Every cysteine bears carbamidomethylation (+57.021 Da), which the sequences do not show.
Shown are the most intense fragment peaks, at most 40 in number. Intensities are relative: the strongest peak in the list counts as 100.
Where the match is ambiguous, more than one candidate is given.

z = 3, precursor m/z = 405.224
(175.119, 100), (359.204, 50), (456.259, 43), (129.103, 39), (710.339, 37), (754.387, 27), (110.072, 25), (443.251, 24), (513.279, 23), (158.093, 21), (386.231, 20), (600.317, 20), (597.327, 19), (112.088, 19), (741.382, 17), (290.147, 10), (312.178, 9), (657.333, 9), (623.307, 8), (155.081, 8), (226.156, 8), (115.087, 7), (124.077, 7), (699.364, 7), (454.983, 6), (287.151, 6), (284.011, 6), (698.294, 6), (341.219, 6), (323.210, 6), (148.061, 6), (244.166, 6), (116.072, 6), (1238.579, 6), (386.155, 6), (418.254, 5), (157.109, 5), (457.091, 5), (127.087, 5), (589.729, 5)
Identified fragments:
y1	175.119
y3	359.204
y4	456.259
y5	513.279
y6	600.317
y7	657.333
y8	754.387
y1-H2O	157.109
y1-NH3	158.093
b2-NH3	287.151
b3-NH3	443.251
b5-NH3	597.327
b7-NH3	741.382
int(PG-CO)	127.087
int(PG)	155.081
imm(R-NH3)	112.088
Hits:
* RFRPGSGPPSR [0.99]
Mods: none; Elemental formula: C52H84N20O14; Monoisotopic mass: 1212.6476 Da; Explained intensity: 61%; Cleavages seen: 7 of 10; Protein match: ATP-dependent RNA helicase DHX33 (DHX33, Q9H6R0); Location: 12-22; Observed mass: 1212.650 Da; Residues the ladder does not order: R1-R3, P9-S10

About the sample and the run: The sample material stems from Homo sapiens. The sample: strain: HEK293T; material: cells; method: Q Exactive, data-dependent MS/MS. Digestion of the proteins employed trypsin. Fragmentation | HCD.